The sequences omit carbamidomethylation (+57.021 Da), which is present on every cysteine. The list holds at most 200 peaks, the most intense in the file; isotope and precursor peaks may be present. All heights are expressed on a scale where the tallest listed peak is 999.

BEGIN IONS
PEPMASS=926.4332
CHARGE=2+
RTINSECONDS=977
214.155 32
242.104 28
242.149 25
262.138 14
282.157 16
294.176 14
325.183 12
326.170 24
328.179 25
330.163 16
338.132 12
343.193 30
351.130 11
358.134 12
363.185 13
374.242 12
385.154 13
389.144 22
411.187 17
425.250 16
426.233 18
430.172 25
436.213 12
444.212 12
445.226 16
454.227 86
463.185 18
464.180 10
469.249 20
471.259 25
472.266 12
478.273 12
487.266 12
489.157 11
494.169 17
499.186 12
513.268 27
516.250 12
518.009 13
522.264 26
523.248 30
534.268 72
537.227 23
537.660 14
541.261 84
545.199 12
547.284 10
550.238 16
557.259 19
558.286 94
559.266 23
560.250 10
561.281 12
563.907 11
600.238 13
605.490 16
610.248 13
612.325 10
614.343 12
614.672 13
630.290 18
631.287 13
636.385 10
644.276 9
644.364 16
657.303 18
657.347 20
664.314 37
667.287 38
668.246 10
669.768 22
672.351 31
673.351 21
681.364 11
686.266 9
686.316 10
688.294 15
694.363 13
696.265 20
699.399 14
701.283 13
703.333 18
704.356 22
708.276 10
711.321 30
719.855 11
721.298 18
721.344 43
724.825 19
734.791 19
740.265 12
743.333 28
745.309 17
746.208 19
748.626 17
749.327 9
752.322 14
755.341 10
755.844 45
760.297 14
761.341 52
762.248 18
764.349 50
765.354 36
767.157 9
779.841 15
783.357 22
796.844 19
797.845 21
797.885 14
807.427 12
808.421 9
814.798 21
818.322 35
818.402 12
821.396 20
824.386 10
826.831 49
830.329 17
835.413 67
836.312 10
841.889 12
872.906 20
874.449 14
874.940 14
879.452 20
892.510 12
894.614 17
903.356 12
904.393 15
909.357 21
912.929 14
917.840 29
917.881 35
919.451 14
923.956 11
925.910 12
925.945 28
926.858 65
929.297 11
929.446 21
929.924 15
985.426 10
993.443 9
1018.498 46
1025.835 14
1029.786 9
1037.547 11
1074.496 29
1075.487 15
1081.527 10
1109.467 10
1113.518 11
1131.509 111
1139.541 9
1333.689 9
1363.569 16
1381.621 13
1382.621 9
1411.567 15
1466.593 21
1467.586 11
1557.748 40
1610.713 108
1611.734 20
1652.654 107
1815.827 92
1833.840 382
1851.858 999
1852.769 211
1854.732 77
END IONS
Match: QITQSYGFYTECLNK
Est. probability: 0.99
Also possible: -
Formula: C82H122N20O27S
Monoisotopic mass: 1850.8509 Da
Precursor error: +0.5 ppm
Matched intensity: 38%
Backbone bonds with an ion: 9 of 14
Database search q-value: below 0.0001
Taxon: Saccharomyces cerevisiae
Precursor neutral mass: 1850.852 Da
Identified fragments: a2 (214.155); b2 (242.149); b3-H2O (325.183); b3-NH3 (326.170); b3 (343.193); y3 (374.242); b4-NH3 (454.227); b4 (471.259); b4+i (472.266); y4 (534.268); b5-NH3 (541.261); y9-H2O²⁺ (557.259); b5 (558.286); b6-H2O (703.333); b6 (721.344); y12²⁺ (755.341); b7-NH3 (761.341); y6 (764.349); y6+i (765.354); y13-H2O²⁺ (796.844); y8 (1074.496); y9-H2O (1113.518); y9 (1131.509); y11-H2O (1363.569); y11 (1381.621); y11+i (1382.621); y13 (1610.713); precursor (1851.858)
Probable second peptide in the scan: ISDVSGIYPSGNIVM[+15.9949]ER, charge 2, m/z 926.95; its peaks: b6 (559.266); b7 (672.351); b8 (835.413); y9 (1018.498)

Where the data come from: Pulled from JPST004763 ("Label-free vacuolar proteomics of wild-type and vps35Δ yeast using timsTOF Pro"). The sample was taken from Saccharomyces cerevisiae. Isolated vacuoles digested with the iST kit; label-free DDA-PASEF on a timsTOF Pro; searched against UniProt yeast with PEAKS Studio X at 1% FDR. Recorded for this sample: strain: BY4741; material: isolated vacuoles; genotype: vps35 deletion; time: stationary phase. Proteolytic enzyme: trypsin. Measurements were performed with timsTOF Pro as the instrument.